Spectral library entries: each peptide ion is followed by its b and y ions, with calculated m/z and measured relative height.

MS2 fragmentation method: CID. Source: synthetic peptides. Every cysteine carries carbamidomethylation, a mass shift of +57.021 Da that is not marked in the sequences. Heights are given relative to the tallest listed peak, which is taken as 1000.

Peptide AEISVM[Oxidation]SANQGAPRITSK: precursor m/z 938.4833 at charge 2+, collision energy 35
314.171 16 <b(3)>
335.193 29 <y(3)>
401.203 13 <b(4)>
448.277 18 <y(4)>
479.277 2 <y(9)²⁺>
500.271 27 <b(5)>
536.299 5 <y(10)²⁺>
571.817 6 <y(11)²⁺>
604.378 24 <y(5)>
615.333 6 <y(12)²⁺>
647.307 28 <b(6)>
688.851 93 <y(13)²⁺>
701.430 1000 <y(6)>
714.849 15 <b(14)²⁺>
734.339 22 <b(7)>
738.385 89 <y(14)²⁺>
771.391 7 <b(15)²⁺>
772.468 169 <y(7)>
781.901 255 <y(15)²⁺>
805.376 26 <b(8)>
821.914 22 <b(16)²⁺>
829.489 419 <y(8)>
838.443 473 <y(16)²⁺>
865.431 31 <b(17)²⁺>
902.965 65 <y(17)²⁺>
957.548 120 <y(9)>
1047.478 92 <b(10)>
1071.591 307 <y(10)>
1104.499 42 <b(11)>
1142.628 158 <y(11)>
1175.536 146 <b(12)>
1229.660 357 <y(12)>
1376.695 276 <y(13)>
1428.690 28 <b(14)>
1475.763 43 <y(14)>
1541.774 56 <b(15)>
1562.796 63 <y(15)>
1642.822 63 <b(16)>
1675.880 8 <y(16)>
1729.854 25 <b(17)>

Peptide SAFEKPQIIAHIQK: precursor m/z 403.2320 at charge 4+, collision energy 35
147.113 33 <y(1)>
159.076 1000 <b(2)>
194.631 3 <y(3)²⁺>
199.455 24 <y(5)³⁺>
237.150 16 <y(6)³⁺>
263.161 21 <y(4)²⁺>
275.171 24 <y(2)>
282.145 6 <b(5)²⁺>
298.679 21 <y(5)²⁺>
306.145 120 <b(3)>
317.531 11 <y(8)³⁺>
349.882 51 <y(9)³⁺>
355.221 74 <y(6)²⁺>
388.255 43 <y(3)>
392.580 188 <y(10)³⁺>
394.701 108 <b(7)²⁺>
411.763 14 <y(7)²⁺>
435.187 14 <b(4)>
451.243 14 <b(8)²⁺>
475.793 25 <y(8)²⁺>
488.605 37 <b(13)³⁺>
508.296 768 <y(13)³⁺>
524.319 151 <y(9)²⁺>
525.314 80 <y(4)>
543.303 2 <b(10)²⁺>
563.282 8 <b(5)>
588.367 189 <y(10)²⁺>
596.352 125 <y(5)>
611.833 9 <b(11)²⁺>
660.335 5 <b(6)>
668.375 11 <b(12)²⁺>
709.436 46 <y(6)>
732.404 1 <b(13)²⁺>
788.394 3 <b(7)>
822.520 6 <y(7)>
901.478 3 <b(8)>
1175.726 1 <y(10)>

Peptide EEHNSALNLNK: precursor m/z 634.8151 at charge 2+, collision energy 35
259.092 6 <b(2)>
261.156 76 <y(2)>
374.240 61 <y(3)>
380.222 1 <y(7)²⁺>
391.177 2 <b(7)²⁺>
396.151 70 <b(3)>
437.243 3 <y(8)²⁺>
448.199 7 <b(8)²⁺>
488.283 172 <y(4)>
505.773 1000 <y(9)²⁺>
510.194 55 <b(4)>
570.294 84 <y(10)²⁺>
597.226 47 <b(5)>
601.367 139 <y(5)>
668.263 51 <b(6)>
672.404 122 <y(6)>
759.436 230 <y(7)>
781.348 91 <b(7)>
873.479 355 <y(8)>
895.390 62 <b(8)>
1008.474 81 <b(9)>
1010.538 43 <y(9)>
1122.517 55 <b(10)>
1139.580 1 <y(10)>

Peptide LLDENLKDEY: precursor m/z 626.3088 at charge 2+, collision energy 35
182.081 103 <y(1)>
227.175 224 <b(2)>
311.124 35 <y(2)>
334.169 2 <y(5)²⁺>
342.202 110 <b(3)>
391.190 5 <y(6)²⁺>
426.151 72 <y(3)>
471.245 143 <b(4)>
471.251 143 <b(8)²⁺>
513.225 89 <y(8)²⁺>
535.772 504 <b(9)²⁺>
554.246 403 <y(4)>
569.767 81 <y(9)²⁺>
585.288 118 <b(5)>
667.330 167 <y(5)>
698.372 203 <b(6)>
781.373 264 <y(6)>
826.467 117 <b(7)>
910.415 161 <y(7)>
941.494 143 <b(8)>
1025.442 1000 <y(8)>
1070.536 627 <b(9)>
1138.526 55 <y(9)>

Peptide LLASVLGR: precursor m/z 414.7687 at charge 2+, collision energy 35
175.119 7 <y(1)>
222.650 1 <y(4)²⁺>
227.175 401 <b(2)>
232.140 82 <y(2)>
266.166 1 <y(5)²⁺>
298.213 93 <b(3)>
301.685 18 <y(6)²⁺>
345.224 161 <y(3)>
358.227 14 <y(7)²⁺>
385.245 34 <b(4)>
444.293 62 <y(4)>
484.313 90 <b(5)>
531.325 165 <y(5)>
597.397 52 <b(6)>
602.362 1000 <y(6)>
654.419 4 <b(7)>
715.446 30 <y(7)>

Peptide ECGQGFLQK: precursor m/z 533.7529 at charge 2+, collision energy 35
268.166 1 <y(4)²⁺>
275.171 275 <y(2)>
290.081 73 <b(2)>
347.102 45 <b(3)>
360.706 24 <y(6)²⁺>
388.255 557 <y(3)>
389.216 111 <y(7)²⁺>
469.232 32 <y(8)²⁺>
475.161 35 <b(4)>
532.182 3 <b(5)>
592.345 1000 <y(5)>
679.250 24 <b(6)>
720.404 147 <y(6)>
777.425 460 <y(7)>
792.334 16 <b(7)>
920.393 79 <b(8)>
937.456 32 <y(8)>

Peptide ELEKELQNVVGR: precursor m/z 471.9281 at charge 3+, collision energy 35
175.119 52 <y(1)>
215.642 59 <y(4)²⁺>
243.134 93 <b(2)>
250.639 2 <b(4)²⁺>
272.664 89 <y(5)²⁺>
315.161 11 <b(5)²⁺>
331.209 43 <y(3)>
371.703 83 <b(6)²⁺>
372.177 22 <b(3)>
430.277 334 <y(4)>
435.732 86 <b(7)²⁺>
457.756 55 <y(8)²⁺>
492.753 103 <b(8)²⁺>
500.271 32 <b(4)>
521.804 304 <y(9)²⁺>
544.320 1000 <y(5)>
586.325 425 <y(10)²⁺>
591.822 43 <b(10)²⁺>
620.333 9 <b(11)²⁺>
629.314 32 <b(5)>
642.867 40 <y(11)²⁺>
672.379 45 <y(6)>
742.398 57 <b(6)>
785.463 1 <y(7)>
870.457 18 <b(7)>
914.505 1 <y(8)>
984.500 15 <b(8)>
1083.568 2 <b(9)>

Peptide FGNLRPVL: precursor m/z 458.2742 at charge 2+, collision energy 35
132.102 27 <y(1)>
205.097 160 <b(2)>
231.170 12 <y(2)>
294.666 4 <b(5)²⁺>
299.208 2 <y(5)²⁺>
319.140 183 <b(3)>
328.223 358 <y(3)>
343.193 25 <b(6)²⁺>
356.229 103 <y(6)²⁺>
392.727 1000 <b(7)²⁺>
432.224 122 <b(4)>
484.324 454 <y(4)>
588.325 501 <b(5)>
597.408 241 <y(5)>
685.378 13 <b(6)>
711.451 331 <y(6)>
768.473 175 <y(7)>
784.446 251 <b(7)>

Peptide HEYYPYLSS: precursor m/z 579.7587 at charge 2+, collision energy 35
193.082 73 <y(2)>
267.109 7 <b(2)>
297.121 1 <b(4)²⁺>
306.166 26 <y(3)>
345.648 9 <b(5)²⁺>
427.179 19 <b(6)²⁺>
430.172 6 <b(3)>
469.229 9 <y(4)>
483.721 252 <b(7)²⁺>
527.237 1000 <b(8)²⁺>
566.282 91 <y(5)>
593.235 87 <b(4)>
690.288 9 <b(5)>
729.345 5 <y(6)>
853.352 135 <b(6)>
892.409 3 <y(7)>
966.436 349 <b(7)>
1021.451 1 <y(8)>
1053.468 17 <b(8)>

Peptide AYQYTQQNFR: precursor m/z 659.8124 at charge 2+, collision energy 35
235.108 87 <b(2)>
322.187 193 <y(2)>
346.677 5 <y(5)²⁺>
363.166 292 <b(3)>
397.201 37 <y(6)²⁺>
436.230 358 <y(3)>
526.230 289 <b(4)>
542.762 915 <y(8)²⁺>
564.289 412 <y(4)>
624.294 80 <y(9)²⁺>
627.277 228 <b(5)>
692.347 435 <y(5)>
755.336 182 <b(6)>
793.395 631 <y(6)>
883.394 188 <b(7)>
956.458 1000 <y(7)>
997.437 135 <b(8)>
1084.517 135 <y(8)>
1144.506 127 <b(9)>

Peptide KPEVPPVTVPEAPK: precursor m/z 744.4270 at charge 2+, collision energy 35
226.155 48 <b(2)>
244.166 44 <y(2)>
315.203 32 <y(3)>
355.198 22 <b(3)>
374.224 1 <b(7)²⁺>
424.747 2 <b(8)²⁺>
444.245 3 <y(4)>
454.266 300 <b(4)>
469.271 5 <y(9)²⁺>
474.282 4 <b(9)²⁺>
517.798 166 <y(10)²⁺>
522.808 1 <b(10)²⁺>
541.298 210 <y(5)>
551.319 16 <b(5)>
567.332 14 <y(11)²⁺>
587.329 4 <b(11)²⁺>
622.848 13 <b(12)²⁺>
631.853 5 <y(12)²⁺>
640.366 17 <y(6)>
648.372 3 <b(6)>
671.374 2 <b(13)²⁺>
680.380 133 <y(13)²⁺>
747.440 1 <b(7)>
840.483 3 <y(8)>
848.488 20 <b(8)>
937.535 65 <y(9)>
947.556 157 <b(9)>
1034.588 1000 <y(10)>
1044.609 5 <b(10)>
1133.656 98 <y(11)>
1173.651 61 <b(11)>
1244.688 140 <b(12)>
1262.699 111 <y(12)>
1341.741 4 <b(13)>
1359.752 42 <y(13)>

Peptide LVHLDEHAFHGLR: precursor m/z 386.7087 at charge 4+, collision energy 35
144.605 1 <y(2)²⁺>
173.116 3 <y(3)²⁺>
175.119 9 <y(1)>
210.455 1 <y(5)³⁺>
213.160 43 <b(2)>
232.155 1 <b(4)²⁺>
234.134 2 <y(6)³⁺>
241.645 12 <y(4)²⁺>
279.821 24 <y(7)³⁺>
282.149 1 <b(7)³⁺>
288.203 18 <y(2)>
315.180 14 <y(5)²⁺>
322.835 305 <y(8)³⁺>
345.224 53 <y(3)>
350.219 67 <b(3)>
354.190 15 <b(6)²⁺>
354.850 5 <b(9)³⁺>
361.177 16 <y(9)³⁺>
398.872 66 <y(10)³⁺>
400.537 24 <b(10)³⁺>
419.228 26 <y(7)²⁺>
419.544 26 <b(11)³⁺>
422.719 13 <b(7)²⁺>
444.558 1000 <y(11)³⁺>
457.239 7 <b(12)³⁺>
458.238 16 <b(8)²⁺>
463.303 29 <b(4)>
477.581 160 <y(12)³⁺>
482.283 24 <y(4)>
483.749 42 <y(8)²⁺>
531.772 21 <b(9)²⁺>
541.262 23 <y(9)²⁺>
578.330 131 <b(5)>
597.804 33 <y(10)²⁺>
600.301 6 <b(10)²⁺>
629.352 9 <y(5)>
685.354 1 <b(12)²⁺>
700.389 6 <y(6)>
707.372 5 <b(6)>
915.468 1 <b(8)>